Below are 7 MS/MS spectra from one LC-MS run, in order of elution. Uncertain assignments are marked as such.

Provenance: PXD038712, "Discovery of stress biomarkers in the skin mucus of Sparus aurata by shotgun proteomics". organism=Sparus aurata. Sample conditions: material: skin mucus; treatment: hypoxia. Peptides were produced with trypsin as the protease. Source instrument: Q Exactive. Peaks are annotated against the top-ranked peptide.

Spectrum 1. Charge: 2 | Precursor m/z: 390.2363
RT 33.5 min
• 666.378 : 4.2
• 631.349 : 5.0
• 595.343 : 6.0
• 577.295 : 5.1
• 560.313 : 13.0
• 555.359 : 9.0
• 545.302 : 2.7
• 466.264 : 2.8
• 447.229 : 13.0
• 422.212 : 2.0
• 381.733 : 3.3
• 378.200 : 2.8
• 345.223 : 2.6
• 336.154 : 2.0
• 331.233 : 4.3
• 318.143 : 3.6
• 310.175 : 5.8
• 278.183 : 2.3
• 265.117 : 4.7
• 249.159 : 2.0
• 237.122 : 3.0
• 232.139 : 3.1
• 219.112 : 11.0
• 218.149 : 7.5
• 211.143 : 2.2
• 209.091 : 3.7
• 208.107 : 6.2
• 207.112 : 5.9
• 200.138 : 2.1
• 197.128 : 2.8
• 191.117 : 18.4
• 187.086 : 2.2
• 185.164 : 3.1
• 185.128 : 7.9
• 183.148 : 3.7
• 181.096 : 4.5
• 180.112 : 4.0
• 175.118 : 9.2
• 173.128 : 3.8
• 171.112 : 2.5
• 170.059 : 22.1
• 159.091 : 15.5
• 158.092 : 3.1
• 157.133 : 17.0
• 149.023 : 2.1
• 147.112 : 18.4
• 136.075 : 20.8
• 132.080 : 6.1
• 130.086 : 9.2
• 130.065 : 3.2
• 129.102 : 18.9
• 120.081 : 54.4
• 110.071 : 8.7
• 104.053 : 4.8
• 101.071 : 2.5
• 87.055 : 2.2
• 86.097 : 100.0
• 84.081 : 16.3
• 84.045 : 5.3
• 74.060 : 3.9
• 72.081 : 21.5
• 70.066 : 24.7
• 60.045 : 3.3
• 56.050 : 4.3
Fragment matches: 147.112 = y_1 +K | 218.149 = y_2 +A | 331.233 = y_3 +L | 595.343 = y_5 +TY | 666.378 = y_6 +A | 185.128 = b_2 +LA | 129.102 = y_1-H2O | 130.086 = y_1-NH3 | 200.138 = y_2-H2O | 157.133 = a_2 | 318.143 = internal ATY-H2O | 336.154 = internal ATY | 378.200 = internal TYL | 74.060 = T immonium | 84.081 = K-NH3 immonium | 86.097 = L/I immonium | 136.075 = Y immonium
Proposed sequence: LATYLAK
Conf.: firm, 98%
Calculated mass: 778.4589 Da; Explained intensity: 41%; Source protein: Keratin, type I cytoskeletal 13-like (LOC115575999, A0A671WD09); Neutral mass: 778.458 Da; Order taken from the database: T3-Y4

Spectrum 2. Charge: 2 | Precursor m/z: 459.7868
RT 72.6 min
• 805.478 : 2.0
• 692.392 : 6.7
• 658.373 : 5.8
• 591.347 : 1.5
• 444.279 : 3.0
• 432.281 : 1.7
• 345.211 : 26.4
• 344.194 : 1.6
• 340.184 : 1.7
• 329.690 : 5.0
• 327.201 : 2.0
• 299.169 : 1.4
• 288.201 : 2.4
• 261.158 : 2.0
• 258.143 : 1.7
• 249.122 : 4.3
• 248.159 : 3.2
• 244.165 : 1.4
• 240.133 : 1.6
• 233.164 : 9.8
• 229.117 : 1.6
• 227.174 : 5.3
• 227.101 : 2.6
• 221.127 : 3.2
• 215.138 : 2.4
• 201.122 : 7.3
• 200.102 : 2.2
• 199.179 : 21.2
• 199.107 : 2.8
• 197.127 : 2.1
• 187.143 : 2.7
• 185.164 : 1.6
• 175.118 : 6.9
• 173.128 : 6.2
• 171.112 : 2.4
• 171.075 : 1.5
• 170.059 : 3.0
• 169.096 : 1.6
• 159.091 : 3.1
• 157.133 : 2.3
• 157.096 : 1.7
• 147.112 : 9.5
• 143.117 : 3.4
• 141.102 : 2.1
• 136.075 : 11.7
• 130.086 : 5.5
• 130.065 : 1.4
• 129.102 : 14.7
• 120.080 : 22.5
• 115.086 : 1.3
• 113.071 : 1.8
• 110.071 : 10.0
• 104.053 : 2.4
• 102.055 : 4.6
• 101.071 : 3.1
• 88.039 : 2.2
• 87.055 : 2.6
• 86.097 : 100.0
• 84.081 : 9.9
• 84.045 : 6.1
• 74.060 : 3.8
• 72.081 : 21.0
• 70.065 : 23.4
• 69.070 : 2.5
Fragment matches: 147.112 = y_1 +K | 248.159 = y_2 +T | 345.211 = y_3 +P | 444.279 = y_4 +V | 591.347 = y_5 +F | 692.392 = y_6 +T | 805.478 = y_7 +L | 227.174 = b_2 +IL | 129.102 = y_1-H2O | 130.086 = y_1-NH3 | 327.201 = y_3-H2O | 199.179 = a_2 | 171.112 = internal PT-CO | 187.143 = internal LT-CO | 197.127 = internal VP | 199.107 = internal PT | 215.138 = internal LT | 221.127 = internal TF-CO | 249.122 = internal TF | 344.194 = internal FVP | 70.065 = P immonium | 72.081 = V immonium | 74.060 = T immonium | 84.081 = K-NH3 immonium | 86.097 = L/I immonium | 120.080 = F immonium
Proposed sequence: ILTFVPTK
Conf.: firm, 99%
Calculated mass: 917.5586 Da; Explained intensity: 70%; Source protein: F-box protein 22 (FBXO22, A0A671WF76); Neutral mass: 917.559 Da; Order taken from the database: none

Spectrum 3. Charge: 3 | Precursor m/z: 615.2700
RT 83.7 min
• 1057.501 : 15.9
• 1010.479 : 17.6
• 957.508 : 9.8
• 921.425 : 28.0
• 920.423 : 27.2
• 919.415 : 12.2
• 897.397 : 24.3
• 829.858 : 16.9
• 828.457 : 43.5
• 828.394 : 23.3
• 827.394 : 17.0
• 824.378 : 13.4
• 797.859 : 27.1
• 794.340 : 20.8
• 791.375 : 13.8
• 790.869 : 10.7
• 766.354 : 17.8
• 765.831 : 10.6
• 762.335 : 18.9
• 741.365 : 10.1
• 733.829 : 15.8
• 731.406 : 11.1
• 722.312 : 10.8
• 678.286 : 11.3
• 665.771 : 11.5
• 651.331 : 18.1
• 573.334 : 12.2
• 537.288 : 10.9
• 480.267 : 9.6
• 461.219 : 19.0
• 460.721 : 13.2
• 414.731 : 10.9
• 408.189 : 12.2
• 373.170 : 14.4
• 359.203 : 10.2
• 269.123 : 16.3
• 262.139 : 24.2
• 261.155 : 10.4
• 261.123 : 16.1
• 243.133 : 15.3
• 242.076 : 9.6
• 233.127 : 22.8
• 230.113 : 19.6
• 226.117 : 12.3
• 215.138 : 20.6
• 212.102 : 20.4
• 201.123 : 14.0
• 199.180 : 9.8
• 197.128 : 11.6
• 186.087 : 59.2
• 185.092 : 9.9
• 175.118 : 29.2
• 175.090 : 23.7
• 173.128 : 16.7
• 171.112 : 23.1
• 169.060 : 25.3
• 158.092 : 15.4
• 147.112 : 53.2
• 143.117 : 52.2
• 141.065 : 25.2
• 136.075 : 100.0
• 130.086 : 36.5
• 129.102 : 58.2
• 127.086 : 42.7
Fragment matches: 147.112 = y_1 +K | 262.139 = y_2 +D | 665.771 = y_10 2+ | 722.312 = y_11 2+ +L | 765.831 = y_12 2+ +S | 794.340 = y_13 2+ +G | 829.858 = y_14 2+ +A | 186.087 = b_2 +AN | 129.102 = y_1-H2O | 130.086 = y_1-NH3 | 373.170 = y_3-H2O | 733.829 = y_12-CH4SO 2+ | 797.859 = y_14-CH4SO 2+ | 169.060 = b_2-NH3 | 158.092 = a_2
Proposed sequence: ANAGSLNMRDM(ox)FEEDK
Conf.: tentative, 45%
Other candidates: ANAGSLNM(ox)RDMFEEDK, tentative, 45%
Positional isomers that this scan does not fully resolve.
Source protein: Glucose-6-phosphate isomerase (GPI, A0A671TJT3); Neutral mass: 1842.788 Da

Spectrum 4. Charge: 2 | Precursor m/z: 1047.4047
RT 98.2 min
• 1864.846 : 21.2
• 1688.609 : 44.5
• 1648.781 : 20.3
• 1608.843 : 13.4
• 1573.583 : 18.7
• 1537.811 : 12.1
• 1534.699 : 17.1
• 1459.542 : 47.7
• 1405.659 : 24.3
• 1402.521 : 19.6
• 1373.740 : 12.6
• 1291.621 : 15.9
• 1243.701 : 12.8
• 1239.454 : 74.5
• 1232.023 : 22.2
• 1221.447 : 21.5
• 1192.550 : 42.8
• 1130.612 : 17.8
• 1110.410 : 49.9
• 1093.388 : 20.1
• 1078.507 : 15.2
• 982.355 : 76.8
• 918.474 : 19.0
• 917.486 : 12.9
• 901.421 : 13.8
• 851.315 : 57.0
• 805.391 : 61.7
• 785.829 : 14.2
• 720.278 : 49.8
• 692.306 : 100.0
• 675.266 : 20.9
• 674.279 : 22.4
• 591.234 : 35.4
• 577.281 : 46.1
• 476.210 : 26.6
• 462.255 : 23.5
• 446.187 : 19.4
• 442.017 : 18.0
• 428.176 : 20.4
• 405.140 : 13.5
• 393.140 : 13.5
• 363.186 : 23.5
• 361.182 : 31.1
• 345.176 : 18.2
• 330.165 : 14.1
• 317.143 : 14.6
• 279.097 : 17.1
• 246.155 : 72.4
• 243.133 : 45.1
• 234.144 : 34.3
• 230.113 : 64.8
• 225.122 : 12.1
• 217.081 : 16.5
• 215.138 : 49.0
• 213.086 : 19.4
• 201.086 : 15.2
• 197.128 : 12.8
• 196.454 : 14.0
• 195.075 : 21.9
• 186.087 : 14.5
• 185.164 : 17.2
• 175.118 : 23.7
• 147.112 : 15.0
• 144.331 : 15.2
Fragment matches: 175.118 = y_1 +R | 246.155 = y_2 +A | 361.182 = y_3 +D | 476.210 = y_4 +D | 591.234 = y_5 +D | 720.278 = y_6 +E | 851.315 = y_7 +M | 982.355 = y_8 +M | 1110.410 = y_9 +Q | 1239.454 = y_10 +E | 1402.521 = y_11 +Y | 1459.542 = y_12 +G | 1573.583 = y_13 +N | 1688.609 = y_14 +D | 243.133 = b_2 +EL | 1093.388 = y_9-NH3 | 1221.447 = y_10-H2O | 225.122 = b_2-H2O | 674.279 = b_6-H2O | 215.138 = a_2 | 279.097 = internal YD | 393.140 = internal YDN
Proposed sequence: ELYDNGYEQMMEDDDAR
Conf.: firm, 99%
Calculated mass: 2092.7990 Da; Explained intensity: 46%; Source protein: ELAV-like protein (ELAVL1, A0A671TZX1); Neutral mass: 2092.795 Da; Order taken from the database: E1-L2

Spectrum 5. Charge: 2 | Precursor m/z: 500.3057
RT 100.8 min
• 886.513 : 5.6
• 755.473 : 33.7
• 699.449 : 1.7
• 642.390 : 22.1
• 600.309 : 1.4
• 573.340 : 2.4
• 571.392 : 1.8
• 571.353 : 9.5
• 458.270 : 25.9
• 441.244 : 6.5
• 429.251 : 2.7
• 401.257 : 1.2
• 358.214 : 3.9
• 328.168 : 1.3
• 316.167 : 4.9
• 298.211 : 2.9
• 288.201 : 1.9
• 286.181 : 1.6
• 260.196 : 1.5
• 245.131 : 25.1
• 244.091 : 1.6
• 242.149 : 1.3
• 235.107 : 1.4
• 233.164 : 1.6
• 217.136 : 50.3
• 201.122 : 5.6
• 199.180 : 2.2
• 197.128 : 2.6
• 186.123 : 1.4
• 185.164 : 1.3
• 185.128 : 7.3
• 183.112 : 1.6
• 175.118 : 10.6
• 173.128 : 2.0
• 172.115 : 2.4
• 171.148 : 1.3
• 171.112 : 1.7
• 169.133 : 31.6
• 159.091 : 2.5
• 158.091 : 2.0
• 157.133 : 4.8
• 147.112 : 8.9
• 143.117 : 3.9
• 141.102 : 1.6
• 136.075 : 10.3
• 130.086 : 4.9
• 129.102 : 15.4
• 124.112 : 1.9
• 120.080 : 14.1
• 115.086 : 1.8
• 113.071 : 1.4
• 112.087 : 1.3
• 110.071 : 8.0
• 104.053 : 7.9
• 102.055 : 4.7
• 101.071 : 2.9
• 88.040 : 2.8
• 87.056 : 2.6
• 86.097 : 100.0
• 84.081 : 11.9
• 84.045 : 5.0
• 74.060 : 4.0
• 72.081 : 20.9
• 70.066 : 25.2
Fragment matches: 175.118 = y_1 +R | 458.270 = y_4 +PSV | 571.353 = y_5 +L | 286.181 = y_5 2+ | 642.390 = y_6 +A | 755.473 = y_7 +L | 886.513 = y_8 +M | 245.131 = b_2 +IM | 358.214 = b_3 +L | 429.251 = b_4 +A | 158.091 = y_1-NH3 | 441.244 = y_4-NH3 | 217.136 = a_2 | 401.257 = a_4 | 157.133 = internal LA-CO | 185.128 = internal LA | 298.211 = internal LAL | 316.167 = internal MLA | 70.066 = P immonium | 72.081 = V immonium | 86.097 = L/I immonium | 104.053 = M immonium | 112.087 = R-NH3 immonium
Proposed sequence: IMLALPSVR
Conf.: firm, 99%
Calculated mass: 998.5947 Da; Explained intensity: 68%; Source protein: Protein phosphatase 1 regulatory subunit 7 (ppp1r7, A0A671UUD8); Neutral mass: 998.597 Da; Order taken from the database: P6-V8

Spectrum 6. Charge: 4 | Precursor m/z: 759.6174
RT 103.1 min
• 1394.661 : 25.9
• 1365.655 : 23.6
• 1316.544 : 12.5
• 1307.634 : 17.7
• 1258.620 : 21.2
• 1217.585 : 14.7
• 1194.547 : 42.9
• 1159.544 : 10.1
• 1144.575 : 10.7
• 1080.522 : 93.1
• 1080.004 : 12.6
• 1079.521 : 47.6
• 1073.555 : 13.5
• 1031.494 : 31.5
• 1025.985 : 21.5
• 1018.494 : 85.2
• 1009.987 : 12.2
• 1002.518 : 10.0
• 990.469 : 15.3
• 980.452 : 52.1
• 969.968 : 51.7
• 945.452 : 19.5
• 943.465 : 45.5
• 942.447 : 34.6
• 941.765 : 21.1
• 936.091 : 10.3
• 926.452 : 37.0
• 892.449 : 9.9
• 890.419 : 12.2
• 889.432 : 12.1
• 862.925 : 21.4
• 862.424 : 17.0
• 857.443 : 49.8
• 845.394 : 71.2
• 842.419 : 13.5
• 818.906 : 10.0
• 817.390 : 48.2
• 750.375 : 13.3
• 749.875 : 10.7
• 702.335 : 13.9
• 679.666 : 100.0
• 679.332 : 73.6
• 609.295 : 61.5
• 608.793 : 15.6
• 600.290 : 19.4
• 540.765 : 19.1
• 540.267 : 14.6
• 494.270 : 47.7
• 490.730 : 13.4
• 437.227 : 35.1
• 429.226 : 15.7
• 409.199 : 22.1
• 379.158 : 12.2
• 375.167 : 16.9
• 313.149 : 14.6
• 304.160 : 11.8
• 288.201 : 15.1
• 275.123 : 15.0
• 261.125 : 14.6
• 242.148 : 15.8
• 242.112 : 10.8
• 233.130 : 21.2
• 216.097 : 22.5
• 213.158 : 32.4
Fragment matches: 494.270 = y_4 | 609.295 = y_5 +D | 817.390 = y_7 +HA | 409.199 = y_7 2+ | 980.452 = y_8 +Y | 490.730 = y_8 2+ | 1079.521 = y_9 +V | 540.267 = y_9 2+ | 1194.547 = y_10 +D | 1307.634 = y_11 +I | 1394.661 = y_12 +S | 1080.004 = y_19 2+ | 941.765 = y_25 3+ | 213.158 = b_2 +VI | 945.452 = y_17-NH3 2+ | 702.335 = b_6-NH3 | 379.158 = internal TNY | 540.765 = y_9 2+ 13C
Proposed sequence: VITNYQSAHDVDANLSIDVYHADYGVR
Conf.: good, 90%
Calculated mass: 3034.4421 Da; Explained intensity: 30%; Source protein: Protein-glutamine gamma-glutamyltransferase 2 (A0A671URP0); Neutral mass: 3034.440 Da; Order taken from the database: V1-I2, T3-A8, H9-L15, H21-A22, Y24-R27

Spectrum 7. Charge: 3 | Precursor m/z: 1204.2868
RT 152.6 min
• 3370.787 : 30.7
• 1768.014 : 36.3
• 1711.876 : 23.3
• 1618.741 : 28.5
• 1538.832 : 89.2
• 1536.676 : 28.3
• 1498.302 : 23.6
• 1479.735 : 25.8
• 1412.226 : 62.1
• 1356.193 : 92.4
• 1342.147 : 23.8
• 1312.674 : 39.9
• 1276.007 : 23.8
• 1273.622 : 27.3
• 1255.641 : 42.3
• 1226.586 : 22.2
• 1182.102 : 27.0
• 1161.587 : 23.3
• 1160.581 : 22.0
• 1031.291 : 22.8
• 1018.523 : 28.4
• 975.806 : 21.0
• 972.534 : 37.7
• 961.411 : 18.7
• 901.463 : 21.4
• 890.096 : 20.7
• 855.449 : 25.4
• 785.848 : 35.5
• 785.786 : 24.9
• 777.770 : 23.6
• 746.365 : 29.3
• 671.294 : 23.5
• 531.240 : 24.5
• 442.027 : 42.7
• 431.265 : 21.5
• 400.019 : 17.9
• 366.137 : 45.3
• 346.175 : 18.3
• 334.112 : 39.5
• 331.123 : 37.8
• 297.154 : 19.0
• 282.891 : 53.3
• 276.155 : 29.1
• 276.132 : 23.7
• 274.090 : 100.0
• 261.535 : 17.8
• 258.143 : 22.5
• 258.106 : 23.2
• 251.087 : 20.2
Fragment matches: 276.155 = y_2 +EK | 746.365 = y_6 | 972.534 = y_8 +IL | 1538.832 = y_13 | 1182.102 = y_20 2+ | 1255.641 = y_21 2+ +F | 1412.226 = y_24 2+ +LSL | 531.240 = b_5 | 901.463 = b_9 | 258.143 = y_2-H2O | 671.294 = b_7-H2O | 331.123 = internal TND
Proposed sequence: SITNDSAVLSLFQSINNMHPQLLDILNQLDEK
Conf.: good, 90%
Calculated mass: 3609.8349 Da; Explained intensity: 28%; Source protein: Hepatocyte growth factor-regulated tyrosine kinase substrate (HGS, A0A671YZJ3); Neutral mass: 3609.839 Da; Order taken from the database: S1-D5, S6-V8, S10-L11, Q13-H19, P20-D24, N27-D30, E31-K32